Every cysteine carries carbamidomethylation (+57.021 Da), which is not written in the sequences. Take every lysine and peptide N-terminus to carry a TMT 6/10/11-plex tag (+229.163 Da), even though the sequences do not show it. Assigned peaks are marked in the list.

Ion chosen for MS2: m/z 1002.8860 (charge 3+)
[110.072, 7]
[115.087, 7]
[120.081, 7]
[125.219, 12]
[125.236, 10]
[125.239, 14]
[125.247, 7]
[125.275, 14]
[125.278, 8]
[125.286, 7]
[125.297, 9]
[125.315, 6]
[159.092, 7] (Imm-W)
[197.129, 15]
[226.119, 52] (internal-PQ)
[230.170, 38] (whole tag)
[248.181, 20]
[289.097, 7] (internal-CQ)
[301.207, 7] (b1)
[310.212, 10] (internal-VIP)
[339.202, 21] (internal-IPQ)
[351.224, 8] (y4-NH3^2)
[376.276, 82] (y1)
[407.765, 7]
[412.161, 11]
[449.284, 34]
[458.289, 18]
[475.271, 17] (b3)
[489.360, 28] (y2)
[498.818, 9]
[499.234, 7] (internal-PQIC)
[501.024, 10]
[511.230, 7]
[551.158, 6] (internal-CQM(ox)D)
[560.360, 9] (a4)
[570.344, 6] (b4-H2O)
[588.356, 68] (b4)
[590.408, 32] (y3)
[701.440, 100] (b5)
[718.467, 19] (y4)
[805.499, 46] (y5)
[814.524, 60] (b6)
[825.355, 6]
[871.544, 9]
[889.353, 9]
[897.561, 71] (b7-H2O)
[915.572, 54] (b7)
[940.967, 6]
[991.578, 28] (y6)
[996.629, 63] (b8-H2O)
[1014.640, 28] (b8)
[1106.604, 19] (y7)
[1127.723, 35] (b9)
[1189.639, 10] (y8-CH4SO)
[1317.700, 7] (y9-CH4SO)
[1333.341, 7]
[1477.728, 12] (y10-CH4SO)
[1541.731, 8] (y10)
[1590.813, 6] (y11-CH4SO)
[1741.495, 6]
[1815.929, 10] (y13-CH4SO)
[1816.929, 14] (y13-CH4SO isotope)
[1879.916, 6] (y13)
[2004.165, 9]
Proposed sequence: ASSILLTVIPQICQM(ox)DWSQTIK
ID confidence: very strong, 99%
Modified residues: oxidation on M15 | Formula: C128[13C]8H226N30[15N]2O39S2 | Precursor error: +0.9 ppm | Protein match: S-methyl-5'-thioadenosine phosphorylase (mtap, A0A8C5C891) | Residues: 244-265 | Residues whose order the peaks leave open: P10-I12, C13-M15

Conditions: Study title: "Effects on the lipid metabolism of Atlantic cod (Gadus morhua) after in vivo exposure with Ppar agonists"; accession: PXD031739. The biological source of the sample is Gadus morhua. Experimental condition: material: liver. Digestion was done with trypsin. These are HCD spectra acquired on Q Exactive.